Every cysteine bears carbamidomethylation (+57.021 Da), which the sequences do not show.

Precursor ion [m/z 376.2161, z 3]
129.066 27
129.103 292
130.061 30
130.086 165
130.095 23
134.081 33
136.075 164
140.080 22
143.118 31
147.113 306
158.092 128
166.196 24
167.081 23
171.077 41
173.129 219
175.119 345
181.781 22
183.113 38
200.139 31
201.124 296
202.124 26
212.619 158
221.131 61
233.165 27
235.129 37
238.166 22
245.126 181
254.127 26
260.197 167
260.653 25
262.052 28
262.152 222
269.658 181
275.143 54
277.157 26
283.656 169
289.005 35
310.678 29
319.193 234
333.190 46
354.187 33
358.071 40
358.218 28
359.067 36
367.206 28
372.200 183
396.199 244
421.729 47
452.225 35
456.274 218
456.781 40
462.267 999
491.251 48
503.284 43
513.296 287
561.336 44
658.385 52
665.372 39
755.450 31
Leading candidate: TNRPPVSISR, high, 99%
Molecular formula: C47H83N17O15
Error: +0.9 ppm
Source protein: Large ribosomal subunit protein eL18 (rpl18, Q54VZ4)
What each peak is:
- y1-NH3, 158.09
- SI-CO internal, 173.13
- y1, 175.12
- SI-H2O internal, 183.11
- SI internal, 201.12
- b4++, 235.13
- y2-NH3, 245.13
- y2, 262.15
- b5-NH3++, 275.14
- b5++, 283.66
- b6++, 333.19
- b3-H2O, 354.19
- b3, 372.20
- b4-NH3, 452.23
- y8++, 456.27
- y4, 462.27
- y9++, 513.30
- y5, 561.34
- y6, 658.39
- b6, 665.37

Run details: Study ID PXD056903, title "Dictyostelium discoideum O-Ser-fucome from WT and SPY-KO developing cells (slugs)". The sample material stems from Dictyostelium discoideum. Recorded for this sample: strain: AX3; genotype: wild type; treatment: immunoprecipitation with anti-O-Ser-fucose antibody; extract: anti-FOS immunoprecipitate. The proteins had been digested by trypsin. MS instrument: Q Exactive Plus | fragmentation: HCD.